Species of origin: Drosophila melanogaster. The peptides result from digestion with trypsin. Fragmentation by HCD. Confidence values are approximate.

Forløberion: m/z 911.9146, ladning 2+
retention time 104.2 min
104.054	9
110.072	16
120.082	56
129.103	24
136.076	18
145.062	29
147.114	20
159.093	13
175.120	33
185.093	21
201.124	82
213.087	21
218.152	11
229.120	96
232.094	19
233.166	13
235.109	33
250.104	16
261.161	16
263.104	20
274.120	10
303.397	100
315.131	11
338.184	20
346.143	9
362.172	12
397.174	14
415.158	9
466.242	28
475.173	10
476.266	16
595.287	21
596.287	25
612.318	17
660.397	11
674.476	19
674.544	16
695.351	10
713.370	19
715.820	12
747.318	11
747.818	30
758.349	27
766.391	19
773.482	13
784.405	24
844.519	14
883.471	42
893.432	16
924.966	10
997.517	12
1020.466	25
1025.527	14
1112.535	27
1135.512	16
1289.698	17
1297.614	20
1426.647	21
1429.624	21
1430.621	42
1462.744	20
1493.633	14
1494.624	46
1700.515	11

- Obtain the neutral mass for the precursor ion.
  The m/z less the proton mass (1.00728), all multiplied by 2, is 1821.815 Da.

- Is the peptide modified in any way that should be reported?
  Modifications to report: none.

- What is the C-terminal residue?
  S, serine.

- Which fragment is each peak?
  250.104	y3+ +SGS
397.174	y4+ +F
263.104	b2+ +DF
362.172	b3+ +V
612.318	b5+ +LH
713.370	b6+ +T
784.405	b7+ +A
883.471	b8+ +V
997.517	b9+ +N
1112.535	b10+ +D
1297.614	b12+ +GQ
1426.647	b13+ +E
145.062	y2-H2O+
232.094	y3-H2O+
695.351	b6-H2O+
766.391	b7-H2O+
235.109	a2+
315.131	int. GQE
415.158	int. NDGQ
110.072	immonium H
120.082	immonium F

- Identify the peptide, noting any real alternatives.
  DFVLHTAVNDGQEFSGS
Conf.: confident
Lower-ranked matches: n/a

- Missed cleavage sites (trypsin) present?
  There are none.

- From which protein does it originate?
  Voltage-dependent anion-selective channel (porin, Q94920), residues 176 to 192.

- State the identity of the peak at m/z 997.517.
  Identity of m/z 997.517: b9+ - the first 9 residues (DFVLHTAVN), charge 1+.

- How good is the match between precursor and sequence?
  The calculated m/z equals 911.9158; accordingly, the error equals -1.3 ppm.